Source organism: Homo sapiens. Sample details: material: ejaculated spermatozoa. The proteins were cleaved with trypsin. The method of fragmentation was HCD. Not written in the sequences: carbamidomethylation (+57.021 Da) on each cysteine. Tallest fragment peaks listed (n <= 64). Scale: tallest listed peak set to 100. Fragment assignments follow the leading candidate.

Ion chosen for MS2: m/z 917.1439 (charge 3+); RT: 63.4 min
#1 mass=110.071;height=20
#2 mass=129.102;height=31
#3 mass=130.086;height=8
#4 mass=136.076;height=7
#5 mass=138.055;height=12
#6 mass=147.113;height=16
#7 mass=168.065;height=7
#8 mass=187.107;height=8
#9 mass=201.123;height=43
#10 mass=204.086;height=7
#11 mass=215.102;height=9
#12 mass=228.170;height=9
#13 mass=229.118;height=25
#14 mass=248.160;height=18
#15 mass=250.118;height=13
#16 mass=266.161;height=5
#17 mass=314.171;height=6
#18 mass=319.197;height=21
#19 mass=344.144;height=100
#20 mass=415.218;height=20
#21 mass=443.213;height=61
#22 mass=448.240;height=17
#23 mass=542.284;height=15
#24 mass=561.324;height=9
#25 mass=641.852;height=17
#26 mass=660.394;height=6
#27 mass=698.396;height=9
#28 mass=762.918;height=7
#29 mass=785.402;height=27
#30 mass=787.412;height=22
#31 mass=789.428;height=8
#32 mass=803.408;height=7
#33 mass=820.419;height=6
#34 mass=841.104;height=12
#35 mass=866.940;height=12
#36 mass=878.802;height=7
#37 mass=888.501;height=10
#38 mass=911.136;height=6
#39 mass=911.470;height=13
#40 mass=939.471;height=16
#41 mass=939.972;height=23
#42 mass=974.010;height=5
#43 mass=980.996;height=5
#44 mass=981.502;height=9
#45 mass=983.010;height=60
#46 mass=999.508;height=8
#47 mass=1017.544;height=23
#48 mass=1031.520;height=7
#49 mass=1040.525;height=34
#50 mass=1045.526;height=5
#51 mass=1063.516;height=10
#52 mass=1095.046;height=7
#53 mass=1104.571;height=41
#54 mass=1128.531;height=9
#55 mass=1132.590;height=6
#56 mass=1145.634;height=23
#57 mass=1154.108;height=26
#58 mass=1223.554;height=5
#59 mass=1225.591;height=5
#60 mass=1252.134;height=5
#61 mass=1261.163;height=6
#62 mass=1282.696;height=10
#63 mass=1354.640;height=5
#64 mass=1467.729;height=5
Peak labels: 110.07 imm(H), 129.10 y1-H2O, 130.09 y1-NH3, 147.11 y1, 187.11 int. DV-CO, 201.12 a2, 215.10 int. DV, 228.17 int. VK, 229.12 b2, 248.16 y2, 266.16 int. HK, 314.17 int. DVV, 319.20 y3, 344.14 b3, 415.22 a4, 443.21 b4, 448.24 y4, 542.28 b5, 561.32 y5, 641.85 y11²⁺, 660.39 y6, 698.40 y12²⁺, 762.92 y13²⁺, 785.40 b7, 789.43 y7, 841.10 y22³⁺, 866.94 b15²⁺, 878.80 y23³⁺, 888.50 y8, 911.14 precursor-H2O³⁺, 911.47 precursor-NH3³⁺, 974.01 y17-H2O²⁺, 981.00 b17²⁺, 981.50 b17²⁺ iso1, 983.01 y17²⁺, 1017.54 y9, 1031.52 y18-H2O²⁺, 1040.53 y18²⁺, 1095.05 b19²⁺, 1104.57 y19²⁺, 1145.63 y10, 1154.11 y20²⁺, 1225.59 b11, 1261.16 y22²⁺, 1282.70 y11, 1354.64 b12, 1467.73 b13
Best candidate: DIDVVKDPVEDELHKEVEVIEATK [99%]
Molecular formula: C120H197N29O44
Theoretical neutral mass: 2748.4069 Da
Matched intensity: 83%
Protein's organism: Homo sapiens
Observed mass: 2748.410 Da